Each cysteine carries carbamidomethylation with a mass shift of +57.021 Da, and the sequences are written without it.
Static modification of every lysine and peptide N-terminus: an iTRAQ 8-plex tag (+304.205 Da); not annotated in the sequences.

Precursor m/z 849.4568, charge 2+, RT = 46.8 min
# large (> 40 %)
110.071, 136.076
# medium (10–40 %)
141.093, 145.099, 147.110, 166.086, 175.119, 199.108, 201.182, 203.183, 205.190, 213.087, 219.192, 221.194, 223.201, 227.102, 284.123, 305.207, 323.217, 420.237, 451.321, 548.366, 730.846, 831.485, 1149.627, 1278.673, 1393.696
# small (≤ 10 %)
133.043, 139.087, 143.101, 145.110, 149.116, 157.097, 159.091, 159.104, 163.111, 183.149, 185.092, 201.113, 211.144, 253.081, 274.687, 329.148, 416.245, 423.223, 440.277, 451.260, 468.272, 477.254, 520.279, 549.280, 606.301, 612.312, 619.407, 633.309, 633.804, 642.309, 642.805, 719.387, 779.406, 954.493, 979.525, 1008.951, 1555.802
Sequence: DEGISIAQEYLR
Confidence: high
Modifications: only the fixed ones | Formula: C67[13C]7H120N19[15N]O25 | Theoretical neutral mass: 1696.8939 Da | Error: +3.0 ppm | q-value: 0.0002 | Stretches of unproven order: S5-I6, A7-E9, Y10-L11
Assignments:
imm(Y): 136.076
b1: 420.237
y1: 175.119
b10-NH3: 1393.696
y11: 1278.673
y10: 1149.627
y8: 979.525
b2: 549.280
internal AQE: 329.148
b3: 606.301
b4: 719.387
y6: 779.406
y3: 451.260

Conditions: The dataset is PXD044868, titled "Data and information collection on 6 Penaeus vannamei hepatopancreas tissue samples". Material from Penaeus vannamei was analysed. The sample: material: hepatopancreas; treatment: white spot syndrome virus infection; time: 12 h post infection. The peptides come from proteins digested with trypsin. The experiment used Q Exactive HF as its mass spectrometer.